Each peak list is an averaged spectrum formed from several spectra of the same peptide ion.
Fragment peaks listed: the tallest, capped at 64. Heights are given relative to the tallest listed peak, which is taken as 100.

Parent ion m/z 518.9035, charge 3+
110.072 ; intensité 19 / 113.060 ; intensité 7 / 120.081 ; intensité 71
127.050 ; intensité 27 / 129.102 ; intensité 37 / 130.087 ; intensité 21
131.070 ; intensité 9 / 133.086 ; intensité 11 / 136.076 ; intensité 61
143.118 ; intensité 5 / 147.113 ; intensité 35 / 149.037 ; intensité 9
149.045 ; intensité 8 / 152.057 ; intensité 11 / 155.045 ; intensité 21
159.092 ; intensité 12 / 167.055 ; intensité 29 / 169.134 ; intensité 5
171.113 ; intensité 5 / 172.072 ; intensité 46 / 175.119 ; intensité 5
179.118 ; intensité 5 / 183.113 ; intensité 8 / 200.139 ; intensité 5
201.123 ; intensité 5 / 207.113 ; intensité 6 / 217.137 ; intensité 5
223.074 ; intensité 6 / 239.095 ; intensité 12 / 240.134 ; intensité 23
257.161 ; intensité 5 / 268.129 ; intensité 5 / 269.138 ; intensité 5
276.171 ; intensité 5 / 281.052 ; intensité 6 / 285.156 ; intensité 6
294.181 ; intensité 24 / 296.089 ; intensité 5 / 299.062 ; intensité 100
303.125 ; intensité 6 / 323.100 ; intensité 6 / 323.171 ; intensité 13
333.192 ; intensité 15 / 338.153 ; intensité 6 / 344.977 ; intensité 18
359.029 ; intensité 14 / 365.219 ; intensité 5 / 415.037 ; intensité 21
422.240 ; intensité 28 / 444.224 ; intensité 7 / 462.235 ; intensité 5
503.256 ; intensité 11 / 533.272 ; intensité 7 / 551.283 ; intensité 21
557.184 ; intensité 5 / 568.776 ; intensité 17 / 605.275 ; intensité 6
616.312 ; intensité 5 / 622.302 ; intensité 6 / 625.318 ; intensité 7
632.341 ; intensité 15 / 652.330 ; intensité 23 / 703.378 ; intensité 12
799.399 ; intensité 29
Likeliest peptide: EN(deam)SEDIYAGIEWK (prob. 90%)
Theoretical neutral mass: 1553.6886 Da
Cleavages seen: 5 of 12
Organism: Escherichia coli
Order not shown by the fragments: E1-Y7, G9-I10
Labelled peaks: imm. Y = 136.08; y1-H2O = 129.10; y1 = 147.11; y1-NH3 = 130.09; y5 = 632.34; y2 = 333.19; y6 = 703.38; imm. W = 159.09; y3-H2O = 444.22; y3 = 462.24

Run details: Sample source (organism): Escherichia coli. The spectra were recorded with HCD fragmentation.